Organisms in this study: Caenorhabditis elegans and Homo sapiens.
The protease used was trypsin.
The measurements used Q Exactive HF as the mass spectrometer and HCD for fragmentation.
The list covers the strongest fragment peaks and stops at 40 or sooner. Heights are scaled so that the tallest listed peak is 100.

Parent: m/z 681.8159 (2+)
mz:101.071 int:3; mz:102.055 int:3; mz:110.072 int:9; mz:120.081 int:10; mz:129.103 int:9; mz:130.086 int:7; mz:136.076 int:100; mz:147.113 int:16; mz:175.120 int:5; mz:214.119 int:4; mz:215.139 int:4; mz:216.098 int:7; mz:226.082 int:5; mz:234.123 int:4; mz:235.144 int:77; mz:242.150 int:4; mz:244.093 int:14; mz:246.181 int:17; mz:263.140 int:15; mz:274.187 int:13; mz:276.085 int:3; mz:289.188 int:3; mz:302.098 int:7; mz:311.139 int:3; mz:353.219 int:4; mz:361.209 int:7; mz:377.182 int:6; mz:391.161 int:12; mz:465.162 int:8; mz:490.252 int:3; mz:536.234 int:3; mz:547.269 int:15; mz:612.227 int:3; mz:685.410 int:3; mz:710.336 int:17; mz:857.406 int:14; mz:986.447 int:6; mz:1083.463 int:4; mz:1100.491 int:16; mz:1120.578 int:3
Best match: YVNEFYGEDVK
How sure: near certain, 99%
Modified residues: none; Elemental formula: C63H87N13O21; Calculated monoisotopic mass: 1361.6139 Da; Matched intensity: 86%; Bonds covered: 9 of 10; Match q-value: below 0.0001; From protein: Aldehyde dehydrogenase (alh-4, A0A486WWU7); Position in protein: 266-276
Annotation:
102.055	immonium E
120.081	immonium F
129.103	y1-H2O+
130.086	y1-NH3+
136.076	immonium Y
147.113	y1+
214.119	internal VN
216.098	internal NE-CO
226.082	internal NE-H2O
235.144	a2+
244.093	internal NE
246.181	y2+
263.140	b2+
302.098	internal GED
311.139	internal FY
361.209	y3+
377.182	b3+
391.161	internal NEF
465.162	internal YGED
490.252	y4+
547.269	y5+
710.336	y6+
857.406	y7+
986.447	y8+
1083.463	y9-NH3+
1100.491	y9+